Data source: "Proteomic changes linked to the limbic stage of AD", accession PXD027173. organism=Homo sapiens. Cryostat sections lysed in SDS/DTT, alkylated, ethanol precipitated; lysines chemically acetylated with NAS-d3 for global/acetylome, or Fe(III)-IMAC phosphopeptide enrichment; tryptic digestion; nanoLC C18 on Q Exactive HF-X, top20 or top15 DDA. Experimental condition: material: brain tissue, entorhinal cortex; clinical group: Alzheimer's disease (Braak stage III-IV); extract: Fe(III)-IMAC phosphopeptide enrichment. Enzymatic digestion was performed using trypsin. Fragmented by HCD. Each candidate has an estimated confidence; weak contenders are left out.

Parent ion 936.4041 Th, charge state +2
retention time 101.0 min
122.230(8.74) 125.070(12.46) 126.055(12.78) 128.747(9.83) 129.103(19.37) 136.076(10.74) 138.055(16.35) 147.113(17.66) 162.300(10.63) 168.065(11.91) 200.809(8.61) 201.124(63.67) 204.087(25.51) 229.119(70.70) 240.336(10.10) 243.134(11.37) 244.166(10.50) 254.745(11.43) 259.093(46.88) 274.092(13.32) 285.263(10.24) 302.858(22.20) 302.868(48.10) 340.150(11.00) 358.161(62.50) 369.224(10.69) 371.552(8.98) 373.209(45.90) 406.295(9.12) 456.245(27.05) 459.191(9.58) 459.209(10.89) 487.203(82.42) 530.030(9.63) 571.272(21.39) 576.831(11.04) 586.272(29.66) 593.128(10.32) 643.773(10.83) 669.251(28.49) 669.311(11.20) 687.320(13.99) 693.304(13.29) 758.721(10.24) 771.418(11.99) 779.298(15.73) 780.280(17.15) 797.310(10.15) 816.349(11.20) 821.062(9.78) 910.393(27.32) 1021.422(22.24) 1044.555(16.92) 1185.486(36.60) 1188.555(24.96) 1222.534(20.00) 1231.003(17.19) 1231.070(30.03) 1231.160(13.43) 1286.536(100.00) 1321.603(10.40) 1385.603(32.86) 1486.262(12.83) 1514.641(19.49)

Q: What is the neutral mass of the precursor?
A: 1870.794 Da, the result of (m/z minus 1.00728) times 2.

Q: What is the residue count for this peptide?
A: 15 amino acid residues.

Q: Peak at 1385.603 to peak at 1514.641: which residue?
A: The interval measures 129.038 and matches glutamate (E), residue mass 129.043.

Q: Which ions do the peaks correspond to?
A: 147.113: y_1+, 373.209: y_3+, 669.251: y_5+, 797.310: y_6+, 910.393: y_7+, 1185.486: y_9+, 1286.536: y_10+, 643.773: y_10++, 1385.603: y_11+, 693.304: y_11++, 1514.641: y_12+, 229.119: b_2+, 358.161: b_3+, 487.203: b_4+, 586.272: b_5+, 687.320: b_6+, 129.103: y_1-H2O+, 456.245: y_4-H3PO4+, 571.272: y_5-H3PO4+, 779.298: y_6-H2O+, 780.280: y_6-NH3+, 1021.422: y_8-NH3+, 1188.555: y_10-H3PO4+, 1222.534: y_10-CH4SO+, 1321.603: y_11-CH4SO+, 340.150: b_3-H2O+, 669.311: b_6-H2O+, 816.349: b_7-H2O+, 201.124: a_2+, 459.209: a_4+, 243.134: internal LE, 259.093: internal EE

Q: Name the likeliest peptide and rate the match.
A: DLEEVTM(+15.99)QLQDT(+79.97)PEK (confidence 99%)

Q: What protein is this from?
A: Gamma-aminobutyric acid type B receptor subunit 2 (GABBR2, O75899), residues 808 to 822.